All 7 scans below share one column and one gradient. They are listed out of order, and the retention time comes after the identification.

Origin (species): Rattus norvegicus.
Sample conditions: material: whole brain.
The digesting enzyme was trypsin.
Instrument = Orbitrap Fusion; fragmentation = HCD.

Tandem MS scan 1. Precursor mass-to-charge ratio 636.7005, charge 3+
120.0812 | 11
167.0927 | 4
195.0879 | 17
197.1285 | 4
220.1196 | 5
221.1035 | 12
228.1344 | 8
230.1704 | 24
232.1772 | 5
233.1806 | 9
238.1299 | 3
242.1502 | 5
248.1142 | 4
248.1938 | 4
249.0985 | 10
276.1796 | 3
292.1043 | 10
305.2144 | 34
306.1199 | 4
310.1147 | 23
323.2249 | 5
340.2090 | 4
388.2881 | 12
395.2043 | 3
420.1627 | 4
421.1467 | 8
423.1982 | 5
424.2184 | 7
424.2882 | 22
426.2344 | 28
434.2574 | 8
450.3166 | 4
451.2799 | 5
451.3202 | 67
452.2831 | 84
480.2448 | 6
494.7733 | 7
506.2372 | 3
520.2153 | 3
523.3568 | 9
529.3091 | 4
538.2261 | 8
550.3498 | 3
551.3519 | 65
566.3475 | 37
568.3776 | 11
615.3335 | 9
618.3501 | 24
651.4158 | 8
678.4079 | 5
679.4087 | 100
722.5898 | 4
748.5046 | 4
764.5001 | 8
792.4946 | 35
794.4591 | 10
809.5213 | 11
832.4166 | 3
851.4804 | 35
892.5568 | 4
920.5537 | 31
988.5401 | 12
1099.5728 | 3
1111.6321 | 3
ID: (tmtpro)-FVQLQHGDIDK(tmtpro) - very high
Peak labels: Imm-F 120.0812, internal HG-CO 167.0927, internal HG 195.0879, internal VQ 228.1344, internal QL 242.1502, cleaved tag 305.2144, internal HGD 310.1147, internal HGDI 423.1982, a1 424.2882, y1 451.3202, b1 452.2831, y6^2 494.7733, a2 523.3568, b6^2 529.3091, b2 551.3519, y2 566.3475, b8^2 615.3335, a3 651.4158, b3 679.4087, a4 764.5001, b4 792.4946, y4 794.4591, y5 851.4804, a5 892.5568, b5 920.5537, y6 988.5401, y7-NH3 1099.5728
RT (min): 42.0

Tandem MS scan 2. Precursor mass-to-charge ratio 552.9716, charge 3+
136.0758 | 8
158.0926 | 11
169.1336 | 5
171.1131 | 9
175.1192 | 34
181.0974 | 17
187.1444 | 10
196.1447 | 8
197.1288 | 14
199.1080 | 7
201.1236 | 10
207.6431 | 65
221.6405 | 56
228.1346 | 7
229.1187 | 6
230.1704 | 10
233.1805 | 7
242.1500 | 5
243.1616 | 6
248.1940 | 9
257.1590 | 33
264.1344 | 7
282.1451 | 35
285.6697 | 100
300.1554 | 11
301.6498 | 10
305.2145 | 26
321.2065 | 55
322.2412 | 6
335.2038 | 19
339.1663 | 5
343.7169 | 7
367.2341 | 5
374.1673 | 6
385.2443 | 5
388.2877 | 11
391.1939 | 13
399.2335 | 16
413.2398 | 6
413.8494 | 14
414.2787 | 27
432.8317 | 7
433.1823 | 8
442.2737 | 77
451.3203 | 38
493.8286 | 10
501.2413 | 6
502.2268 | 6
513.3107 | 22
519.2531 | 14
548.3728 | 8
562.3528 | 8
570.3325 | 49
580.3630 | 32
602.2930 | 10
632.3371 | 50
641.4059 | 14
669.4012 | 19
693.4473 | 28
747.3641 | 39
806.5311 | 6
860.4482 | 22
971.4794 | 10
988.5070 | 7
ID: (tmtpro)-HAGVQIDLQSER - very high
Peak labels: y1-NH3 158.0926, y1 175.1192, internal ID-CO 201.1236, b1^2 221.6405, internal VQ 228.1346, internal ID 229.1187, internal QI 242.1500, b2^2 257.1590, b3^2 285.6697, cleaved tag 305.2145, b4^2 335.2038, y3-NH3 374.1673, y3 391.1939, b5^2 399.2335, a1 414.2787, b1 442.2737, y4-H2O 501.2413, y4-NH3 502.2268, b2 513.3107, y4 519.2531, b3 570.3325, y5 632.3371, a4 641.4059, b4 669.4012, y6 747.3641, y7 860.4482, y8-NH3 971.4794, y8 988.5070
RT (min): 22.4

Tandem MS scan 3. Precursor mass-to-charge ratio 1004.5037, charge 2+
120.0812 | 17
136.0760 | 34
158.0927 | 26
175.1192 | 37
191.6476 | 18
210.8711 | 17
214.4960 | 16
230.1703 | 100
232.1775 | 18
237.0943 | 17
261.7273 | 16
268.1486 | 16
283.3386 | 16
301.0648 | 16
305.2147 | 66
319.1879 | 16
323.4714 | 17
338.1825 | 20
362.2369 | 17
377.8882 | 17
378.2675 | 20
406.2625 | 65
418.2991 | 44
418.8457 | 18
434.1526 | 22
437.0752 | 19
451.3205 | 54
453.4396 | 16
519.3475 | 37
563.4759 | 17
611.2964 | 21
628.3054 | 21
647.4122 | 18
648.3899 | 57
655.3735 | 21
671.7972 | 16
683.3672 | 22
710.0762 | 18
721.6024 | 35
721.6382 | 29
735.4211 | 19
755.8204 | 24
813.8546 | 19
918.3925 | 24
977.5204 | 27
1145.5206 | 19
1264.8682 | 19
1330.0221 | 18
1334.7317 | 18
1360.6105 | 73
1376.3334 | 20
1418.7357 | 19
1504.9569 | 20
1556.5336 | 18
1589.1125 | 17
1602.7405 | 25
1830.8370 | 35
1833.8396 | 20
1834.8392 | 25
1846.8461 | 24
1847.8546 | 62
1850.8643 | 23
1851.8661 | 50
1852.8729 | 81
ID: (tmtpro)-TLESQNLFC(cam)C(cam)LYR - very high
Peak labels: Imm-F 120.0812, Imm-Y 136.0760, y1-NH3 158.0927, y1 175.1192, cleaved tag 305.2147, y2 338.1825, a1 378.2675, b1 406.2625, internal C(cam)C(cam)L 434.1526, b2 519.3475, y4 611.2964, b3 648.3899, b4 735.4211, y6 918.3925, b6 977.5204, y8 1145.5206, y10 1360.6105, y12 1602.7405
RT (min): 65.9

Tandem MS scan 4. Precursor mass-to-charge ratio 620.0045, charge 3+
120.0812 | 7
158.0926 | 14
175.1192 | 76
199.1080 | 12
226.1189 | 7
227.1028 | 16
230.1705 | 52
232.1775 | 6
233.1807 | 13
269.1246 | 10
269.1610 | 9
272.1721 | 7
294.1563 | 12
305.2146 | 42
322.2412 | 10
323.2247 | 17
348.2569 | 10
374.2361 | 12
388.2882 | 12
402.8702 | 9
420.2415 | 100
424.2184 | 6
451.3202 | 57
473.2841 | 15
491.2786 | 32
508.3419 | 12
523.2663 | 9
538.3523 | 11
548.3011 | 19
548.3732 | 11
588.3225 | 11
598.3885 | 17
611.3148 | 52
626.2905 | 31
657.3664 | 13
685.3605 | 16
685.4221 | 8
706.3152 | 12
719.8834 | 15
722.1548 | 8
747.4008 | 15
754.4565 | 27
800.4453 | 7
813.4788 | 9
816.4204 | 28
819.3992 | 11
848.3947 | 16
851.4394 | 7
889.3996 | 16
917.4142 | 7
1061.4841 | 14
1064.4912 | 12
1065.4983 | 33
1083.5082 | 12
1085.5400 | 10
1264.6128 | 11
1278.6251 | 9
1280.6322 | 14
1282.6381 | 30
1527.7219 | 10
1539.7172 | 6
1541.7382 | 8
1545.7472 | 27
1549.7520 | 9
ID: (tmtpro)-DAPGREDNTFK(tmtpro) - very high
Peak labels: Imm-F 120.0812, internal APG 226.1189, cleaved tag 305.2146, b1 420.2415, y1 451.3202, b2 491.2786, b7^2 523.2663, y2 598.3885, y10^2 719.8834, y4 813.4788
RT (min): 15.3

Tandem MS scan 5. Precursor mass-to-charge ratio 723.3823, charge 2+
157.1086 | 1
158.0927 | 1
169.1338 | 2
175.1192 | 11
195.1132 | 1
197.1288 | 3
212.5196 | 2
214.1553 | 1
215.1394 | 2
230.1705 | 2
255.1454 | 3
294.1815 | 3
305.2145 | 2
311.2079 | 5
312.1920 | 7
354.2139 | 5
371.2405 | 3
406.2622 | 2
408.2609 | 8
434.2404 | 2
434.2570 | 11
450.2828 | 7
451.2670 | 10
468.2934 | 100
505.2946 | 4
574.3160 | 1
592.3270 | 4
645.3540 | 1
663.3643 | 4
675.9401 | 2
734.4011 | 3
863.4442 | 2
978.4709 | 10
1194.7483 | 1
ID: (tmtpro)-EASAAEDPPVR - very high
Peak labels: y1-H2O 157.1086, y1-NH3 158.0927, internal PV-CO 169.1338, y1 175.1192, internal PP 195.1132, internal PV 197.1288, internal PPV 294.1815, cleaved tag 305.2145, y3-NH3 354.2139, y3 371.2405, a1 406.2622, b1 434.2570, y4-H2O 450.2828, y4-NH3 451.2670, y4 468.2934, b2 505.2946, b3-H2O 574.3160, b3 592.3270, b4-H2O 645.3540, b4 663.3643, b5 734.4011, b6 863.4442, b7 978.4709
RT (min): 13.0

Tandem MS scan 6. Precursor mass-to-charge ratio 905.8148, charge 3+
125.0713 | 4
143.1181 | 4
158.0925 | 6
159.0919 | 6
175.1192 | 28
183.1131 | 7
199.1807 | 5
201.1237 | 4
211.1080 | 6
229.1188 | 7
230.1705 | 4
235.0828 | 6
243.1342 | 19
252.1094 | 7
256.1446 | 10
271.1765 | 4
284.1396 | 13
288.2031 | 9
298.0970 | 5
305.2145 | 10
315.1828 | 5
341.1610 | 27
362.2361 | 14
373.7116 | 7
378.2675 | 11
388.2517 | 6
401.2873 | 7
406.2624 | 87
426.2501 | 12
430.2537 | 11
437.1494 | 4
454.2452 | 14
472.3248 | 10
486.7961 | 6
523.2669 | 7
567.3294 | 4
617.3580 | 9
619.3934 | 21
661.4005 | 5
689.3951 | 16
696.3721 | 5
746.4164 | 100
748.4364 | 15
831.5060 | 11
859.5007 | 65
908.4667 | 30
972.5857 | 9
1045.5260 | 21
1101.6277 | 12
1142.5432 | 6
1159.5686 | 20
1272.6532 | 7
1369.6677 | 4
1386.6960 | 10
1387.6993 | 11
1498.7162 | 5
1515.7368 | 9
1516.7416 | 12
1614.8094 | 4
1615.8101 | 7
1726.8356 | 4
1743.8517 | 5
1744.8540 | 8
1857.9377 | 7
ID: (tmtpro)-TPWGIIEVENLNHC(cam)EFALLR - very high
Peak labels: y1-NH3 158.0925, Imm-W 159.0919, y1 175.1192, internal EV-CO 201.1237, internal EV-H2O 211.1080, internal EV 229.1188, internal IE 243.1342, internal NH 252.1094, internal PW-CO 256.1446, y2-NH3 271.1765, internal PW 284.1396, y2 288.2031, internal HC(cam) 298.0970, cleaved tag 305.2145, internal PWG 341.1610, a1 378.2675, y3 401.2873, b1 406.2624, internal C(cam)EF 437.1494, internal PWGI 454.2452, y4 472.3248, y8^2 523.2669, internal PWGII 567.3294, y5 619.3934, a3 661.4005, b3 689.3951, internal PWGIIE 696.3721, b4 746.4164, y6 748.4364, a5 831.5060, b5 859.5007, y7 908.4667, b6 972.5857, y8 1045.5260, b7 1101.6277, y9-NH3 1142.5432, y9 1159.5686, y10 1272.6532, y11-NH3 1369.6677, y11 1386.6960, y11 iso1 1387.6993, y12-NH3 1498.7162, y12 1515.7368, y12 iso1 1516.7416, y13 1614.8094, y13 iso1 1615.8101, y14-NH3 1726.8356, y14 1743.8517, y14 iso1 1744.8540
RT (min): 83.2

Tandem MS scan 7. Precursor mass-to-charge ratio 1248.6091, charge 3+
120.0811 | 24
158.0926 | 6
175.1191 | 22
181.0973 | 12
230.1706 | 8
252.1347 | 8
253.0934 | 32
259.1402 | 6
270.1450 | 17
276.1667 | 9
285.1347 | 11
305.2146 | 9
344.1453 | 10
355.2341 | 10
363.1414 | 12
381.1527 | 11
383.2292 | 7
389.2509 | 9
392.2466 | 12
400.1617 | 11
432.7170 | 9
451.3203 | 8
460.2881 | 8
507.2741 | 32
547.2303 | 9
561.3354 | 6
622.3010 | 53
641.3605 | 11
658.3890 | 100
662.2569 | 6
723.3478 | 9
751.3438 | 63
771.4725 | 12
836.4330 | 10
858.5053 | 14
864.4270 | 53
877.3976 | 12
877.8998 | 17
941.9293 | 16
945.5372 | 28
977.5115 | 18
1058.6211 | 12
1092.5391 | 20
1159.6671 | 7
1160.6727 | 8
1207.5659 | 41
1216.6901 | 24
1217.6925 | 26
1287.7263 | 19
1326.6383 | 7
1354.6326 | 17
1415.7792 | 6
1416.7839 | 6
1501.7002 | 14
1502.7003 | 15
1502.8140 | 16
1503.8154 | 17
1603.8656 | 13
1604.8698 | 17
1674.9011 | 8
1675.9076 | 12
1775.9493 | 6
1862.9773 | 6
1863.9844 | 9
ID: (tmtpro)-SDDELLDDFFHDQSTATSQAGTLSSIPTALTR - very high
Peak labels: Imm-F 120.0811, y1-NH3 158.0926, y1 175.1191, internal PTA-H2O 252.1347, internal HD 253.0934, y2-NH3 259.1402, internal PTA 270.1450, y2 276.1667, internal FH 285.1347, cleaved tag 305.2146, internal LDD 344.1453, internal HDQ 381.1527, internal IPTA 383.2292, y3 389.2509, b1 392.2466, internal FHD 400.1617, y4 460.2881, b2 507.2741, internal DFFH 547.2303, y5 561.3354, b3 622.3010, y6-NH3 641.3605, y6 658.3890, a4 723.3478, b4 751.3438, y7 771.4725, a5 836.4330, y8 858.5053, b5 864.4270, b12^2 877.3976, b12^2 iso1 877.8998, y9 945.5372, b6 977.5115, y10 1058.6211, b7 1092.5391, y11 1159.6671, y11 iso1 1160.6727, b8 1207.5659, y12 1216.6901, y12 iso1 1217.6925, y13 1287.7263, y25^2 1326.6383, b9 1354.6326, y14 1415.7792, y14 iso1 1416.7839, b10 1501.7002, b10 iso1 1502.7003, y15 1502.8140, y15 iso1 1503.8154, y16 1603.8656, y16 iso1 1604.8698, y17 1674.9011, y17 iso1 1675.9076, y18 1775.9493, y19 1862.9773, y19 iso1 1863.9844
RT (min): 83.2